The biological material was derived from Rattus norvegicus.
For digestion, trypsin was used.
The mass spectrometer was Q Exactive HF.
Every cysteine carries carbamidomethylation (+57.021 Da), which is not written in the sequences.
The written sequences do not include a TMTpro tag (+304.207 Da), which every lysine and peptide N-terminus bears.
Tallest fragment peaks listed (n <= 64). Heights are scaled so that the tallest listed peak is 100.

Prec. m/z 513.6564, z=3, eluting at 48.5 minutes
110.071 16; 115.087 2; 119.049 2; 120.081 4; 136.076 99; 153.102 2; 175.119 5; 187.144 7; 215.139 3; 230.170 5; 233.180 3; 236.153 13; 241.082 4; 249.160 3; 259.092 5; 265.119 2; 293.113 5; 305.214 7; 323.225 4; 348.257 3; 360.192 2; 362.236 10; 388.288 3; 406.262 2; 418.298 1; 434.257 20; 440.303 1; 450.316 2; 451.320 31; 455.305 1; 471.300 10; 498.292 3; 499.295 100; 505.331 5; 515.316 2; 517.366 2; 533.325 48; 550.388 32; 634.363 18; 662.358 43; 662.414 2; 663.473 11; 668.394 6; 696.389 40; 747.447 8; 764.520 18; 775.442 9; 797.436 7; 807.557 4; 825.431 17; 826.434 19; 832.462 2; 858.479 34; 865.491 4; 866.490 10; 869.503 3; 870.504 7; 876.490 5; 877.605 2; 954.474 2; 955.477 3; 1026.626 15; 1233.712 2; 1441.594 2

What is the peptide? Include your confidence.
GHYITIVK, 0.99

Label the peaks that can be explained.
ion	m/z
b2	499.295
imm. Y	136.076
b3	662.358
b5-H2O	858.479
y2	550.388
y1	451.320
y4	764.520
a3	634.363
imm. H	110.071
y3	663.473
b1	362.236
a2	471.300
b4	775.442
a4	747.447
cleaved tag	305.214
IT-CO internal	187.144
b5	876.490
IT internal	215.139
y5	877.605

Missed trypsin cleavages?
Missed sites: 0.

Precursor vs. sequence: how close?
Computed m/z 513.6565, giving -0.2 ppm error.

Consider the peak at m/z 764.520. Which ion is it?
That's y4 at m/z 764.520, in other words the last 4 residues (TIVK), charge 1+.